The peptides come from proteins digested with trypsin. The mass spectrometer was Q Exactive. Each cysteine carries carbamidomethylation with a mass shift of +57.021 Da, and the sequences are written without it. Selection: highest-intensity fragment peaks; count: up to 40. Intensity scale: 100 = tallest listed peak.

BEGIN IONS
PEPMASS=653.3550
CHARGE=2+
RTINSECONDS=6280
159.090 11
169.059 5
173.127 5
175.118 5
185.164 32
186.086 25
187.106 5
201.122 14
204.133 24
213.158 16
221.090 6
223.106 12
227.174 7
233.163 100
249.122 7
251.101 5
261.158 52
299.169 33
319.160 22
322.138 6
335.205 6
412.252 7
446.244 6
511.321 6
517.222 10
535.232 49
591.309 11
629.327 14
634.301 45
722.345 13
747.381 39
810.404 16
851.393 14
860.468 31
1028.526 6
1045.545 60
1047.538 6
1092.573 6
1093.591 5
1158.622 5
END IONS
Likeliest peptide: FLGQLLVSEDGK
Estimated confidence: high
Molecular formula: C59H96N14O19; Explained intensity: 76%; Backbone bonds with an ion: 8 of 11; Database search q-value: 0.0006; Observed mass: 1304.695 Da
Assignments:
* 185.164 = internal-LV-28
* 186.086 = internal-GQ
* 187.106 = y2-17
* 204.133 = y2
* 213.158 = internal-LV
* 227.174 = internal-LL
* 233.163 = a2
* 261.158 = b2
* 299.169 = internal-LGQ
* 319.160 = y3
* 412.252 = internal-LGQL
* 517.222 = y5-18
* 535.232 = y5
* 634.301 = y6
* 747.381 = y7
* 860.468 = y8
* 1028.526 = y10-17
* 1045.545 = y10
* 1158.622 = y11